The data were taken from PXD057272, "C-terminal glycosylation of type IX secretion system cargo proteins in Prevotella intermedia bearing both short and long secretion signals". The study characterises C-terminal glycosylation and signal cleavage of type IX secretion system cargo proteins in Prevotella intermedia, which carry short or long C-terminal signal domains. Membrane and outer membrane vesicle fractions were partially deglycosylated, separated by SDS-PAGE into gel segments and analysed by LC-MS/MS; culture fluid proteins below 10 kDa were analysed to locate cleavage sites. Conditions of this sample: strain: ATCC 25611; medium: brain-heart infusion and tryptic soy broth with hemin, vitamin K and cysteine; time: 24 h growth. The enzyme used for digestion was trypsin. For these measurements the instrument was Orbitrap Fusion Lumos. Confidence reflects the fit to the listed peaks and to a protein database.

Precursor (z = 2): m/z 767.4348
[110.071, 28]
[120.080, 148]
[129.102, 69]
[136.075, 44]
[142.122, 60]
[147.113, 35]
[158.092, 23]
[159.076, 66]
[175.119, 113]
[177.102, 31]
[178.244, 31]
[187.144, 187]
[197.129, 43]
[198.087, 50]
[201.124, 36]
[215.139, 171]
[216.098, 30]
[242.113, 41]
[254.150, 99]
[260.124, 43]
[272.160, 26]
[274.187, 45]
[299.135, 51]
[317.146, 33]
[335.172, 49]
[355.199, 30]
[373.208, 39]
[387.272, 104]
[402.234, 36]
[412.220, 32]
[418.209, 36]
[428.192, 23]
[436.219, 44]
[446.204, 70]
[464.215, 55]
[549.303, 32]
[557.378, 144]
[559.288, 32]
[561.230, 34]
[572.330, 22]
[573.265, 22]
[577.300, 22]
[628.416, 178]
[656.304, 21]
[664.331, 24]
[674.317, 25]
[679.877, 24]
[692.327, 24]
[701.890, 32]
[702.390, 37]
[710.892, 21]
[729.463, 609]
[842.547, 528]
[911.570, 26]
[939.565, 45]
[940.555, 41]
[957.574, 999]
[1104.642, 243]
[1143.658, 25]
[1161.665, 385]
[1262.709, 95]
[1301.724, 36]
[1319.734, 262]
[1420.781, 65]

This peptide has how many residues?
Residues: 15.

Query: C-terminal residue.
Arginine (R).

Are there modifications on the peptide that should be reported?
The answer is no.

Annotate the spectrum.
{"120.080": "Imm-F", "158.092": "y1-NH3+", "159.076": "TG internal", "175.119": "y1+", "187.144": "a2+", "197.129": "b2-H2O+", "198.087": "GTG-H2O internal", "215.139": "b2+", "216.098": "GTG internal", "242.113": "TGT-H2O internal", "254.150": "b3-H2O+", "260.124": "TGT internal", "272.160": "b3+", "274.187": "y2+", "317.146": "TGTG internal", "355.199": "b4-H2O+", "373.208": "b4+", "387.272": "y3+", "412.220": "b5-H2O+", "549.303": "a6+", "557.378": "y5+", "559.288": "b6-H2O+", "572.330": "y11-H2O++", "577.300": "b6+", "628.416": "y6+", "664.331": "a7+", "674.317": "b7-H2O+", "692.327": "b7+", "701.890": "y14-H2O++", "702.390": "y14-H2O++ isotope", "710.892": "y14++", "729.463": "y7+", "842.547": "y8+", "939.565": "y9-H2O+", "940.555": "y9-NH3+", "957.574": "y9+", "1104.642": "y10+", "1143.658": "y11-H2O+", "1161.665": "y11+", "1262.709": "y12+", "1301.724": "y13-H2O+", "1319.734": "y13+", "1420.781": "y14+"}

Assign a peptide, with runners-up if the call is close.
ITGTGFDLTAGIIVR
Confidence in the match: 99%

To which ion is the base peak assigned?
At m/z 957.574 the ion is y9+, which denotes the last 9 residues (DLTAGIIVR), charge 1+.

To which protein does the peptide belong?
Hemin receptor (CTM58_03775, A0A2M8TTK2), residues 274 to 288 (other genes whose proteins hold it: 12).

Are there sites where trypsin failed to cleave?
Missed sites: 0.